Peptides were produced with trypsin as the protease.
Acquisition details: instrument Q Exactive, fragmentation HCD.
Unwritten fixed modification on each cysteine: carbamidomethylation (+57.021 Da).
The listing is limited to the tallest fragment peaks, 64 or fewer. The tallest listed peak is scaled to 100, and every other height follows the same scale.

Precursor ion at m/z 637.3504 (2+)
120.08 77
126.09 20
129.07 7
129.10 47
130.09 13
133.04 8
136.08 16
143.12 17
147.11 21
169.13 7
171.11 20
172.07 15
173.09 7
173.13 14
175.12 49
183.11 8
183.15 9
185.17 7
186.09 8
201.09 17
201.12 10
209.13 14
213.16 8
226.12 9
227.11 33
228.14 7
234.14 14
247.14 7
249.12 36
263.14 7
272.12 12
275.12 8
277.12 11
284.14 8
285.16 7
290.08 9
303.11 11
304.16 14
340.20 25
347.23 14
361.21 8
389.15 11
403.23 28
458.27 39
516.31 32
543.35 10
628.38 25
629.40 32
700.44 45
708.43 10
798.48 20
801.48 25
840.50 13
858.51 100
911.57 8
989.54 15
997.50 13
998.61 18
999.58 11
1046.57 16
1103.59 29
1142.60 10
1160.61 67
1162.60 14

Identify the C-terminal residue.
It is arginine (R).

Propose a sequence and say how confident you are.
IGGGMGTALIVER (99%)

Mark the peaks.
a2 (143.12), b2 (171.11), int(GGG) (172.07), int(TA) (173.09), y1 (175.12), int(IV-CO) (185.17), int(IV) (213.16), b3 (228.14), b4 (285.16), int(GGGM) (303.11), y2 (304.16), y3 (403.23), y4 (516.31), y5 (629.40), y6 (700.44), y7 (801.48), y8-H2O (840.50), y8 (858.51), y9 (989.54), y10 (1046.57), y11 (1103.59), y12-H2O (1142.60), y12 (1160.61)